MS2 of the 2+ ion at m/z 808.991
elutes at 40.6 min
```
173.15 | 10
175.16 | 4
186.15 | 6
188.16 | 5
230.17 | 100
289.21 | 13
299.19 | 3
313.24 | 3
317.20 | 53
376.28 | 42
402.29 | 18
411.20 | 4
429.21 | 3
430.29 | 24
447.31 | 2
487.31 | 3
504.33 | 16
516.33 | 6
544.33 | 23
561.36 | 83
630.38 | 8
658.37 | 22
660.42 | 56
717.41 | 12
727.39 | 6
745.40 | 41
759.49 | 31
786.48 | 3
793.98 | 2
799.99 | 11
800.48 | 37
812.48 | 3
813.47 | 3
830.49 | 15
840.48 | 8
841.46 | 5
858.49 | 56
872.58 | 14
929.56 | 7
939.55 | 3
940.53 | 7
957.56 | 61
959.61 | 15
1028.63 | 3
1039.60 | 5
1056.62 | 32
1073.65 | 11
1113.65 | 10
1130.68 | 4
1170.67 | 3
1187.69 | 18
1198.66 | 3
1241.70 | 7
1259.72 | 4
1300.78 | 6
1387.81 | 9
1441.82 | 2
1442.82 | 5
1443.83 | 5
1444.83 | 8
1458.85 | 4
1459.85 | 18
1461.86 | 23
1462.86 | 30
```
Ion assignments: y1 +K[+229.1629] (376.28) | y2 +Q (504.33) | y3 +G (561.36) | y4 +V (660.42) | y5 +V (759.49) | y6 +L (872.58) | y7 +S (959.61) | y8 +N (1073.65) | y9 +N (1187.69) | y10 +I (1300.78) | b1 +[+229.1629]-S (317.20) | b2 +I (430.29) | b3 +N (544.33) | b4 +N (658.37) | b5 +S (745.40) | b6 +L (858.49) | b7 +V (957.56) | b8 +V (1056.62) | b9 +G (1113.65) | b10 +Q (1241.70) | y2-NH3 (487.31) | y9-NH3 (1170.67) | b5-H2O (727.39) | b6-H2O (840.48) | b6-NH3 (841.46) | b7-H2O (939.55) | b7-NH3 (940.53) | b8-NH3 (1039.60) | a1 (289.21) | a2 (402.29) | a3 (516.33) | a4 (630.38) | a5 (717.41) | a6 (830.49) | a7 (929.56) | a8 (1028.63) | prec-H2O^2+ (799.99) | prec-NH3^2+ (800.48) | int. INNS (429.21) | intact tag (230.17)
Candidates, best first: {"[+229.1629]-SINNSLVVGQK[+229.1629]": "99%"}
Formula: C65[13C]8H127N17[15N]2O21
Explained intensity: 84%
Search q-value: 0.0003
Organism: Rattus norvegicus
Residues whose order the peaks leave open: none

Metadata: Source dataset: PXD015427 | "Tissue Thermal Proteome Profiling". Organism: Rattus norvegicus. Protease for the digest: trypsin. Fragmentation by HCD; spectra measured on Q Exactive.